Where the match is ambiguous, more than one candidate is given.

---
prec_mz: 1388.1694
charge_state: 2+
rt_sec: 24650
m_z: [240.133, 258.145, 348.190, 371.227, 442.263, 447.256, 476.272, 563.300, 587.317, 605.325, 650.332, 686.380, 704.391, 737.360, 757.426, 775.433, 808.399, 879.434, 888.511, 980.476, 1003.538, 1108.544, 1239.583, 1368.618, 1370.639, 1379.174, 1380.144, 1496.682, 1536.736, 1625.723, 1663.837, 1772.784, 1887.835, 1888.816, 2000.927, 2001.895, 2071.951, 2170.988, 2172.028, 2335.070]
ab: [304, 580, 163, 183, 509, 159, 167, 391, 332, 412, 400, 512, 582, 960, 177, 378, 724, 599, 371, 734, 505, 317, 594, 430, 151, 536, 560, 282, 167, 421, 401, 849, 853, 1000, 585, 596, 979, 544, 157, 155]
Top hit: EKLAYVALDFEQEMQTAASSSSLEK 99%
PTMs: none
Theoretical neutral mass: 2774.3320 Da
Precursor error: -2.8 ppm
Share of listed intensity explained: 84%
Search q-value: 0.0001
Observed mass: 2774.324 Da
Order not fixed by the main ion series: E1-K2, S22-K25
Explained peaks:
  240.133 b2-H2O
  258.145 b2
  348.190 internal LAY
  371.227 b3
  442.263 b4
  447.256 internal LAYV
  476.272 y4
  563.300 y5
  587.317 b5-H2O
  605.325 b5
  650.332 y6
  686.380 b6-H2O
  704.391 b6
  737.360 y7
  757.426 b7-H2O
  775.433 b7
  808.399 y8
  879.434 y9
  888.511 b8
  980.476 y10
  1003.538 b9
  1108.544 y11
  1239.583 y12
  1368.618 y13
  1379.174 parent-H2O 2+
  1496.682 y14
  1536.736 b13
  1625.723 y15
  1772.784 y16
  1887.835 y17
  2000.927 y18
  2071.951 y19
  2170.988 y20

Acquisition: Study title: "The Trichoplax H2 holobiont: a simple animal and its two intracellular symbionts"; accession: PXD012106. Organism of origin: Trichoplax sp. H2. The sample: material: whole animals. Proteins were subjected to digestion with trypsin. Acquired on Q Exactive with HCD.